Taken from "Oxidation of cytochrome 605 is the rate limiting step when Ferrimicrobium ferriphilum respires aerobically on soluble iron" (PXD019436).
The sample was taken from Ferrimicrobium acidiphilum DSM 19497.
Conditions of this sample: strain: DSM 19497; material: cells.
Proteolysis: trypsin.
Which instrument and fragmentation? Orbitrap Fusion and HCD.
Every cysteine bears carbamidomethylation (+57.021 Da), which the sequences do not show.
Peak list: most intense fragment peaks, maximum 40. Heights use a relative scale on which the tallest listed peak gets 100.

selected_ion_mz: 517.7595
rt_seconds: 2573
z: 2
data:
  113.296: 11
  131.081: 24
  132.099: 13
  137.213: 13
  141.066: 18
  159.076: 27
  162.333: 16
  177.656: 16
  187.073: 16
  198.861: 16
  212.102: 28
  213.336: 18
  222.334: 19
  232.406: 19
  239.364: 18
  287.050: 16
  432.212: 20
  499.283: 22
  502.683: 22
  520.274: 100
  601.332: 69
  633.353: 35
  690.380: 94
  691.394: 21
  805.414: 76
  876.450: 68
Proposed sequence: GTADGISAGTGK
Est. probability: 90%
Mods: none; Chemical formula: C41H71N13O18; Theoretical neutral mass: 1033.5040 Da; Error: +0.4 ppm; Intensity explained: 60%; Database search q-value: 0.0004; Protein's organism: Ferrimicrobium acidiphilum; Order taken from the database: G1-T2, S7-K12
Assignments:
a2	131.081
b2-18	141.066
b2	159.076
int(AD)	187.073
b3-18	212.102
y6	520.274
y7	633.353
y8	690.380
y9	805.414
y10	876.450